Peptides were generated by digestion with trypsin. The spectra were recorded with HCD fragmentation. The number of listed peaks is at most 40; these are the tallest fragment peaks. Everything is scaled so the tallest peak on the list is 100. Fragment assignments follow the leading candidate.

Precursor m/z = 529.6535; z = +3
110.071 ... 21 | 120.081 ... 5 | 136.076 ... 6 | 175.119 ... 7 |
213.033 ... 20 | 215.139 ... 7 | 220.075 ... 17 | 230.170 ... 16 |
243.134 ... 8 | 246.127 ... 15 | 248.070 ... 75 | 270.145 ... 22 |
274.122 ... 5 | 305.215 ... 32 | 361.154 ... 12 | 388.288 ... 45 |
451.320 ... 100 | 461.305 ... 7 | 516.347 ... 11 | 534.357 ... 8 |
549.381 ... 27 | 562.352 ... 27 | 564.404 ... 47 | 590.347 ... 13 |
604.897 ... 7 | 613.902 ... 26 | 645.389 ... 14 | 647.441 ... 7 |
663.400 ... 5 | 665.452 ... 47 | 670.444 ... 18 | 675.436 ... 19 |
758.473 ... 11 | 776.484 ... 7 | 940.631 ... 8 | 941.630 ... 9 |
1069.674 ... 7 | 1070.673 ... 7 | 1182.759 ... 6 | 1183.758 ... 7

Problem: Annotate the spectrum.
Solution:
mz,ion
215.139,int TL
220.075,a2
243.134,int LE
246.127,int C(+57.02)L-CO
248.070,b2
274.122,int C(+57.02)L
305.215,cleaved tag
361.154,b3
451.320,y1
516.347,int K(+304.21)T-H2O
534.357,int K(+304.21)T
549.381,y4++
562.352,int EK(+304.21)
564.404,y2
604.897,y5-H2O++
613.902,y5++
645.389,int EK(+304.21)T-H2O
647.441,y3-H2O
663.400,int EK(+304.21)T
665.452,y3
670.444,y6++
675.436,int LEK(+304.21)
776.484,int LEK(+304.21)T

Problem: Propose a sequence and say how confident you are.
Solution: SC(+57.02)LEK(+304.21)TLK(+304.21)
Probability correct: 99%
Not ruled out: n/a

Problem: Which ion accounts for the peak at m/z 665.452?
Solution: Peak at m/z 665.452, assigned y3: the last 3 residues (TLK), charge 1+.